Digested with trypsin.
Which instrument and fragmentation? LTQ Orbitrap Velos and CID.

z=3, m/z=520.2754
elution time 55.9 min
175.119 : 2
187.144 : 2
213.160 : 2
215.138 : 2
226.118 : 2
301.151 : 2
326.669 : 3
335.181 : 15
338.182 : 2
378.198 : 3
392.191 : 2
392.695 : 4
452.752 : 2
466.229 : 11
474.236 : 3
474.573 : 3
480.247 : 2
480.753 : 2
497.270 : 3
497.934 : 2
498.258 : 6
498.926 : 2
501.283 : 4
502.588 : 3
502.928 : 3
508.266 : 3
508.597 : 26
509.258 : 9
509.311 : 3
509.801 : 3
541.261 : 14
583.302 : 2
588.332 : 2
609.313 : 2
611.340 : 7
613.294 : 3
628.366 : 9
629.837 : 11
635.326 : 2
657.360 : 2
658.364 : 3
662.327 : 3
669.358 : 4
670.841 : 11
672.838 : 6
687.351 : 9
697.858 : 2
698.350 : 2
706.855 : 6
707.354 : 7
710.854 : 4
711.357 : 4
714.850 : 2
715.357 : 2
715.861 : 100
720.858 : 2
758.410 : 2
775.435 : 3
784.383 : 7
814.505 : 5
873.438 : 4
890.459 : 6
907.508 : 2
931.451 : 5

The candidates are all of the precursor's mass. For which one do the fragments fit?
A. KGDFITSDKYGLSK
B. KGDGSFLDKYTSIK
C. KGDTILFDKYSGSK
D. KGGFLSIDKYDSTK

Option C. Counting the matched b and y ions gives 5 for A, 6 for B, 16 for C and 4 for D.

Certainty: firm
Explained peaks:
187.144 int(TI-CO)
215.138 int(TI)
301.151 b3
326.669 y6-NH3²⁺
335.181 y6²⁺
378.198 y4
392.695 y7²⁺
466.229 y8²⁺
497.270 b5-H2O
498.258 b5-NH3
541.261 y5
611.340 b6-NH3
628.366 b6
629.837 y11²⁺
669.358 y6
687.351 y12²⁺
698.350 b13-NH3²⁺
706.855 b13²⁺
707.354 y13-NH3²⁺
715.861 y13²⁺
758.410 b7-NH3
775.435 b7
784.383 y7
873.438 b8-NH3
890.459 b8
931.451 y8